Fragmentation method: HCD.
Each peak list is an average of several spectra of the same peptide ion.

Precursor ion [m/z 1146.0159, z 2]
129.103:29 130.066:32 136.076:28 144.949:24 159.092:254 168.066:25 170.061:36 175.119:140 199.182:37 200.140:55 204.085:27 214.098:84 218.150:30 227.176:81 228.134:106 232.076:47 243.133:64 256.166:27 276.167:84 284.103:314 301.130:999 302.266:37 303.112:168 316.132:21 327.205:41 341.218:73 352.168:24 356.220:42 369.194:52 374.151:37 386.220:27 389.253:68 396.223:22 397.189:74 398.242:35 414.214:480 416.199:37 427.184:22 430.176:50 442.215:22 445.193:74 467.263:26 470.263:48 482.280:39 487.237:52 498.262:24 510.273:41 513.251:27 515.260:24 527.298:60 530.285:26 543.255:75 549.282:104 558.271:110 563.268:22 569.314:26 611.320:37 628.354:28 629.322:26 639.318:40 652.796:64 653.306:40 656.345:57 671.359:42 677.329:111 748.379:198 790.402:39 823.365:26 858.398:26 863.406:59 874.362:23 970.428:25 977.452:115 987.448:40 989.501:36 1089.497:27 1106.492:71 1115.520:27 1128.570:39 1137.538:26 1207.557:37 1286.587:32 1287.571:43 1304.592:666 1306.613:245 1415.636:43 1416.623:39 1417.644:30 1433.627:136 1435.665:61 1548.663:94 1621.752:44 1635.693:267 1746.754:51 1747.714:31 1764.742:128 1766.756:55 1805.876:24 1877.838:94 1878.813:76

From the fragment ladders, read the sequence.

A precursor at m/z 1146.0159 with charge 2+ means a neutral mass of 2290.017 Da.

We read the y series from the C-terminus, starting from water plus a proton (19.018):
y1 175.119: +156.101 = R
y2 276.167: +101.048 = T
y3 389.253: +113.086 = L/I
y? 549.282: +160.029 = a gap (could be C + G, in either order)
y? 748.379: +199.097 = a gap (could be A + Q, in either order)
y? 863.406: +115.027 = D
y? 977.452: +114.046 = N
y? 1106.492: +129.040 = E
y? 1304.592: +198.100 = a gap (could be P + T, in either order)
y? 1433.627: +129.035 = E
y? 1548.663: +115.036 = D
y? 1635.693: +87.030 = S
y? 1764.742: +129.049 = E
y? 1877.838: +113.096 = L/I
Gap from the last y ion to MH+: 413.19 = a gap, not read here

b-ion ladder, read starting at the N-terminus, from a single proton (1.007):
b2 301.130: +300.123 = a gap (could be H + Y, or N + W, in either order)
b3 414.214: +113.084 = L/I
b4 527.298: +113.084 = L/I
b5 656.345: +129.047 = E
b7 858.398: +202.053 = a gap (could be D + S, in either order)
b8 987.448: +129.050 = E

Reading, N- to C-terminus: (300.123 Da)LLESDE(198.100 Da)END(199.097 Da)(160.029 Da)LTR (unresolved stretches are given as masses). Read L as L or I.

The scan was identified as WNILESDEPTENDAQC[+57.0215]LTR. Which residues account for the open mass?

- WN: calculated 300.122, observed 300.123
- PT: calculated 198.100, observed 198.100
- AQ: calculated 199.096, observed 199.097
- C[+57.0215]: calculated 160.031, observed 160.029
Its calculated mass is 2290.017 Da, and the precursor gives 2290.017.

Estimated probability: 99%
Fragment matches: 175.12 (y1+ +R), 276.17 (y2+ +T), 389.25 (y3+ +L), 549.28 (y4+ +C[+57.0215]), 748.38 (y6+ +AQ), 863.41 (y7+ +D), 977.45 (y8+ +N), 1106.49 (y9+ +E), 1304.59 (y11+ +PT), 652.80 (y11++), 1433.63 (y12+ +E), 1548.66 (y13+ +D), 1635.69 (y14+ +S), 1764.74 (y15+ +E), 1877.84 (y16+ +L), 301.13 (b2+ +WN), 414.21 (b3+ +I), 527.30 (b4+ +L), 656.35 (b5+ +E), 858.40 (b7+ +SD), 987.45 (b8+ +E), 1286.59 (y11-H2O+), 1287.57 (y11-NH3+), 1415.64 (y12-H2O+), 1416.62 (y12-NH3+), 1747.71 (y15-NH3+), 874.36 (y15-NH3++), 284.10 (b2-NH3+), 397.19 (b3-NH3+), 510.27 (b4-NH3+), 639.32 (b5-NH3+), 970.43 (b8-NH3+), 386.22 (a3+), 628.35 (a5+), 199.18 (internal IL-CO), 200.14 (internal NI-CO), 227.18 (internal IL), 228.13 (internal NI), 243.13 (internal LE), 341.22 (internal NIL), 356.22 (internal ILE), 445.19 (internal LESD), 470.26 (internal NILE), 159.09 (imm W), 653.31 (y11++ isotope), 1417.64 (y12-NH3+ isotope), 1878.81 (y16+ isotope)